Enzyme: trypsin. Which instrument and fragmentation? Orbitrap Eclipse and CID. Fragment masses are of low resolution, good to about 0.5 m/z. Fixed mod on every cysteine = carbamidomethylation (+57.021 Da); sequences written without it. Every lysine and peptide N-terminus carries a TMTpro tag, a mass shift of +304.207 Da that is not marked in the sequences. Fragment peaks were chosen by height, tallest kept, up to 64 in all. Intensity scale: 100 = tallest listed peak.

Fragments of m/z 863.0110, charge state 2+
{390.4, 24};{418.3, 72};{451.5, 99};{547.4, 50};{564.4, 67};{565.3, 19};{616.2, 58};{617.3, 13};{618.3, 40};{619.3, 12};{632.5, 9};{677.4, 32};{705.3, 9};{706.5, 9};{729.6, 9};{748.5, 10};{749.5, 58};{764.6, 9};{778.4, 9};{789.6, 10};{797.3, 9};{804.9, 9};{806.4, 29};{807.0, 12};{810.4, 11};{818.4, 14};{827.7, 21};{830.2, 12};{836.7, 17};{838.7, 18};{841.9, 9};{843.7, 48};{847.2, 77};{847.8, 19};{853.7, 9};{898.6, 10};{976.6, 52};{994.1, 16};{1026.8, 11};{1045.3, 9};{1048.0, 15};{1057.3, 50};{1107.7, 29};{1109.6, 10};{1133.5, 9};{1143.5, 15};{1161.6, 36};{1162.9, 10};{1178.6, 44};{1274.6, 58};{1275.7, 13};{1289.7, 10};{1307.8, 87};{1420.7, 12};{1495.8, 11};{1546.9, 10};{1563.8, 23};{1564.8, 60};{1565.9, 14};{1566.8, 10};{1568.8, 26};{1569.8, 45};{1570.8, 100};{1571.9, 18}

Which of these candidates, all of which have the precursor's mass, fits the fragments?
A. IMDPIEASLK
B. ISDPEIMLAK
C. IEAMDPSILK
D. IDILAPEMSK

(C)
The matched b and y ions number 6 for A, 4 for B, 15 for C and 5 for D.

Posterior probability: 0.99
Fragment annotation: 451.5 = y_1, 1307.8 = y_9, 418.3 = b_1, 564.4 = y_2, 749.5 = b_4, 1274.6 = b_9, 976.6 = y_6, 547.4 = b_2, 1178.6 = y_8, 618.3 = b_3, 1161.6 = b_8, 677.4 = y_3, 1107.7 = y_7, 390.4 = a_1, 565.3 = y_2 isotope, 1143.5 = b_8-H2O, 1275.7 = b_9 isotope, 619.3 = b_3 isotope, 1289.7 = y_9-H2O, 764.6 = y_4